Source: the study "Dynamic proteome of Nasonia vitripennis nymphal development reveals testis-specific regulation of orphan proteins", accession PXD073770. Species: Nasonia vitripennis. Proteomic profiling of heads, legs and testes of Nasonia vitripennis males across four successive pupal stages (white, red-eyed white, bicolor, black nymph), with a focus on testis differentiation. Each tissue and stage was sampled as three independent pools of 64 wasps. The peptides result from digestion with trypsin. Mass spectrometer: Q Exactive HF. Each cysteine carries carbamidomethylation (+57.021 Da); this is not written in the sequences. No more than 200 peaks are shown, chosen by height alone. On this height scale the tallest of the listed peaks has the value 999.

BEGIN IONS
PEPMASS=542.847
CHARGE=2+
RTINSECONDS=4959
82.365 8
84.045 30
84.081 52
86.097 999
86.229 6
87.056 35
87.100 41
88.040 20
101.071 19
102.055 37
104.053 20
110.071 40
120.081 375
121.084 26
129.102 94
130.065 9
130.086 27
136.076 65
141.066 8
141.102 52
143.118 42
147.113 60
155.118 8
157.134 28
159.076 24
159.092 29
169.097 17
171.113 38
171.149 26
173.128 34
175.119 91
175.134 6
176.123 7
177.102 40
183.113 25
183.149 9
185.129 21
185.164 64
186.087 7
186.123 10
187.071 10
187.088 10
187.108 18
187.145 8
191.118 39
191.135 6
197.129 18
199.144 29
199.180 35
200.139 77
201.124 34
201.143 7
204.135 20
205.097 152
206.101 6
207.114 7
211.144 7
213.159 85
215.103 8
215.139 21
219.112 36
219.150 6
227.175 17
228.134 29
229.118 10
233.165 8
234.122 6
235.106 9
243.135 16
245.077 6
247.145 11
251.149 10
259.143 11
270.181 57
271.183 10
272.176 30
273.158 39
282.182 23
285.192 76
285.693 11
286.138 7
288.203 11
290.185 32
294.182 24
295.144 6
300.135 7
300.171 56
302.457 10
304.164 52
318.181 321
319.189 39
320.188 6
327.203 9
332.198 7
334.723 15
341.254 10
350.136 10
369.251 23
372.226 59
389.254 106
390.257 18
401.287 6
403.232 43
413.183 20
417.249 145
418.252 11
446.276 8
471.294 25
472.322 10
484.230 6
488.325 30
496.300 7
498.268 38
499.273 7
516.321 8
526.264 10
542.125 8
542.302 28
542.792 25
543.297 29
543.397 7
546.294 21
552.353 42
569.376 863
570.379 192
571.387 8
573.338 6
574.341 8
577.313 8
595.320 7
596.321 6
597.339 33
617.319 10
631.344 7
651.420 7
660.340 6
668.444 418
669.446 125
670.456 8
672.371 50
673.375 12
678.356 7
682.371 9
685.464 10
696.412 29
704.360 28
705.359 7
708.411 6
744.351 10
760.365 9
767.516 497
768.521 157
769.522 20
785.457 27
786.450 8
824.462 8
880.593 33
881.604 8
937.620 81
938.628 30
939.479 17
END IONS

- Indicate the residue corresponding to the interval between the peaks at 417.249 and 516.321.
  Taking the difference yields 99.072, in agreement with valine (V), residue mass 99.068.

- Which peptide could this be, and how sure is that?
  FGIVVPAILR
Estimated probability: 0.99

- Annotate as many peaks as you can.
  175.119 is y1, 288.203 is y2, 401.287 is y3, 472.322 is y4, 569.376 is y5, 285.192 is y5^2, 668.444 is y6, 334.723 is y6^2, 767.516 is y7, 880.593 is y8, 937.620 is y9, 205.097 is b2, 318.181 is b3, 417.249 is b4, 516.321 is b5, 552.353 is y5-NH3, 651.420 is y6-NH3, 187.088 is b2-H2O, 300.171 is b3-H2O, 177.102 is a2, 290.185 is a3, 389.254 is a4, 488.325 is a5, 141.102 is internal-PA-CO, 143.118 is internal-GI-CO, 157.134 is internal-AI-CO, 169.097 is internal-PA, 171.113 is internal-GI, 171.149 is internal-VV-CO, 185.129 is internal-AI, 185.164 is internal-IV-CO, 197.129 is internal-VP, 199.144 is internal-VV, 199.180 is internal-IL-CO, 213.159 is internal-IV, 227.175 is internal-IL, 270.181 is internal-GIV, 282.182 is internal-PAI, 369.251 is internal-GIVV, 86.097 is Imm-L/I, 120.081 is Imm-F, 87.100 is Imm-L/I isotope, 121.084 is Imm-F isotope, 176.123 is y1 isotope, 206.101 is b2 isotope, 271.183 is internal-GIV isotope, 285.693 is y5^2 isotope, 390.257 is a4 isotope, 418.252 is b4 isotope, 570.379 is y5 isotope, 571.387 is y5 2nd isotope, 669.446 is y6 isotope, 768.521 is y7 isotope, 769.522 is y7 2nd isotope, 881.604 is y8 isotope, 938.628 is y9 isotope

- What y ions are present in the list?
  y1, y2, y3, y4, y5, y6, y7, y8 and y9.

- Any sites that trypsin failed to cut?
  Missed cleavages: none.

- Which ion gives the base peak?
  The signal at m/z 86.097 is annotated Imm-L/I: the immonium ion of leucine or isoleucine.

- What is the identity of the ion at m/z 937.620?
  m/z 937.620 is labelled y9, which refers to the last 9 residues (GIVVPAILR), charge 1+.